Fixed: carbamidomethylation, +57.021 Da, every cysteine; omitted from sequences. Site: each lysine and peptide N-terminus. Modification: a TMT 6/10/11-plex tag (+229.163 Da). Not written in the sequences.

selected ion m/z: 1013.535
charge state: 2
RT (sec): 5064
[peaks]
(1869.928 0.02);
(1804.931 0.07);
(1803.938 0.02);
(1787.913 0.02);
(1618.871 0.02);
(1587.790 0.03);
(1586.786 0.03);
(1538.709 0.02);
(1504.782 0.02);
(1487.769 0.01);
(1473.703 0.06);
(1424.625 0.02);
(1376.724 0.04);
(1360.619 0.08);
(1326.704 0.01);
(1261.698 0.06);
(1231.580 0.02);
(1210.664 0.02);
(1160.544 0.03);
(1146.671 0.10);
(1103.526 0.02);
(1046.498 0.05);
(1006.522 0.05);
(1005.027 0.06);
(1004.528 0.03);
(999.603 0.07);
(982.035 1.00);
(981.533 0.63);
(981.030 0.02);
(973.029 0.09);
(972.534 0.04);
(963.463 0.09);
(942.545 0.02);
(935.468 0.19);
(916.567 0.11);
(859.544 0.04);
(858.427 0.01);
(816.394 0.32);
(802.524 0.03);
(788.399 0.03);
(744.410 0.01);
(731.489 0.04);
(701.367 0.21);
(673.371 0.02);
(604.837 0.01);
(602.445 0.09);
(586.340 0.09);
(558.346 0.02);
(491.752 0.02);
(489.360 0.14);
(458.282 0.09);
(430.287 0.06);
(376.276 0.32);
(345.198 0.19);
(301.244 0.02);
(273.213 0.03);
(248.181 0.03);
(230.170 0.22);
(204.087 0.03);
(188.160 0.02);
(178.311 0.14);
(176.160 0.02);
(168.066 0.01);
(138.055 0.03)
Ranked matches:
#1 DLQDDFM[+15.9949]GGAEIIK, probability 0.99
Molecular formula: C83[13C]8H146N18[15N]2O29S
Calculated monoisotopic mass: 2025.0494 Da
Backbone bonds with an ion: 13 of 13
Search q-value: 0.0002
Source protein: Elongation factor 2 (LOS1, Q9ASR1)
Protein positions: 544-557
Organism: Arabidopsis thaliana
Assigned peaks:
230.170 → whole tag
345.198 → b1
376.276 → y1
430.287 → a2
458.282 → b2
489.360 → y2
558.346 → a3
586.340 → b3
602.445 → y3
673.371 → a4
701.367 → b4
731.489 → y4
788.399 → a5
802.524 → y5
816.394 → b5
859.544 → y6
916.567 → y7
935.468 → a6
963.463 → b6
981.533 → precursor-CH4SO++
982.035 → precursor-CH4SO++ M+1
999.603 → y8-CH4SO
1004.528 → precursor-H2O++
1005.027 → precursor-NH3++
1046.498 → b7-CH4SO
1103.526 → b8-CH4SO
1146.671 → y9-CH4SO
1160.544 → b9-CH4SO
1210.664 → y9
1231.580 → b10-CH4SO
1261.698 → y10-CH4SO
1360.619 → b11-CH4SO
1376.724 → y11-CH4SO
1424.625 → b11
1473.703 → b12-CH4SO
1504.782 → y12-CH4SO
1586.786 → b13-CH4SO
1587.790 → b13-CH4SO M+1

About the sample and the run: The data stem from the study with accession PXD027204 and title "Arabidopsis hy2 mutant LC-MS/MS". The sample was obtained from Arabidopsis thaliana. Experimental condition: strain: Col-4; material: seedlings; genotype: wild type; medium: half-strength Murashige and Skoog, 1% sucrose, agar; fraction: 5. Digestion of the proteins employed trypsin. Fragmentation was carried out by HCD, with Orbitrap Fusion Lumos as the instrument.